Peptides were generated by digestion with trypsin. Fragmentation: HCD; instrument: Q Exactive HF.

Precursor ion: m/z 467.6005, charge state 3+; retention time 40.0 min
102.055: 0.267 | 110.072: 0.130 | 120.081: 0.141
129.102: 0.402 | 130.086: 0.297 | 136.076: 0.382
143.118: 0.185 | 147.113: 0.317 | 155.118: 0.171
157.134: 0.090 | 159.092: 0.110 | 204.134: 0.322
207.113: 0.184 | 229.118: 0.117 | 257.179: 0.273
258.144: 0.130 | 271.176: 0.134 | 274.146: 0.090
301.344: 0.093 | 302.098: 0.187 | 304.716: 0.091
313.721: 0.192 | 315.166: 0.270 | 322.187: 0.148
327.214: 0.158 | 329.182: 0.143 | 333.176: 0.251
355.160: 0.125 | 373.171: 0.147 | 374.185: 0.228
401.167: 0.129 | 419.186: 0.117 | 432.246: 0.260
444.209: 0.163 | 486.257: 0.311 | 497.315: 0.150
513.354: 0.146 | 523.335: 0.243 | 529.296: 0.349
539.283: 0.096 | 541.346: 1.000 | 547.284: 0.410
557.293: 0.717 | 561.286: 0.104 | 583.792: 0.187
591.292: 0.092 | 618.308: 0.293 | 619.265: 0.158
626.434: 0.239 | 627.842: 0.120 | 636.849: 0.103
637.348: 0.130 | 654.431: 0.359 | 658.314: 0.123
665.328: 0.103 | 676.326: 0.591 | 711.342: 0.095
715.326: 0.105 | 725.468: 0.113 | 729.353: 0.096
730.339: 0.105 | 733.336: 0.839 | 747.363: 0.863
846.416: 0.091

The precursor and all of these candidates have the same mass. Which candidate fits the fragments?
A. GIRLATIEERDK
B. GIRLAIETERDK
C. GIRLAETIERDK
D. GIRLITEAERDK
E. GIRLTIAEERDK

It's E: GIRLTIAEERDK. The number of matched b and y ions is 7 for A, 5 for B, 5 for C, 8 for D and 12 for E.

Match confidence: 0.99
Explained peaks:
102.055 imm(E)
129.102 y1-H2O
130.086 y1-NH3
143.118 a2
147.113 y1
271.176 b5(2+)
274.146 y4(2+)
327.214 b3
374.185 y6(2+)
513.354 a5
523.335 b5-H2O
541.346 b5
547.284 y4
626.434 a6
627.842 b11(2+)
654.431 b6
658.314 y5-H2O
676.326 y5
725.468 b7
729.353 y6-H2O
730.339 y6-NH3
747.363 y6